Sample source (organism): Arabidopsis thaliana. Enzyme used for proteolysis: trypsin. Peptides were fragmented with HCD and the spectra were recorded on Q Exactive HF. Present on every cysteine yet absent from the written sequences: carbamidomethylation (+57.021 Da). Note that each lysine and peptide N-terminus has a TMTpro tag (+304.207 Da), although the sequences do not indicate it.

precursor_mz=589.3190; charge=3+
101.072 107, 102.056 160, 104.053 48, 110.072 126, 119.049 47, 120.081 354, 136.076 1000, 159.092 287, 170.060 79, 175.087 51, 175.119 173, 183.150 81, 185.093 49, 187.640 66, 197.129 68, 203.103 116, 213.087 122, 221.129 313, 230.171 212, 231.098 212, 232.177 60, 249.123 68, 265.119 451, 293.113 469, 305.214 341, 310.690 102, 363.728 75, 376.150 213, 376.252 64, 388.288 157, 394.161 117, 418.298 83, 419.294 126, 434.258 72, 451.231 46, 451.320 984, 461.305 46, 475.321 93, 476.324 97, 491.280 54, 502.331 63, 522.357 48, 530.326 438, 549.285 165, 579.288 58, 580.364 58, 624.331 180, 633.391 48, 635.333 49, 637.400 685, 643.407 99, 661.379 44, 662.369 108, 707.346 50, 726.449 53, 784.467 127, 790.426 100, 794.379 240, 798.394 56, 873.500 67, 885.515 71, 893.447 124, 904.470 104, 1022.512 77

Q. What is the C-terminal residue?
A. Arginine, written R.

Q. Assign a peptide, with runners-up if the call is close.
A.
1) PQLTEVSQQFER	very high

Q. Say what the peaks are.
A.
- imm. Q, 101.072
- imm. E, 102.056
- imm. F, 120.081
- y1, 175.119
- intact tag, 305.214
- y3, 451.231
- a2, 502.331
- b2, 530.326
- y4, 579.288
- b3, 643.407
- y5, 707.346
- b4-H2O, 726.449
- y6, 794.379
- b5, 873.500
- y7, 893.447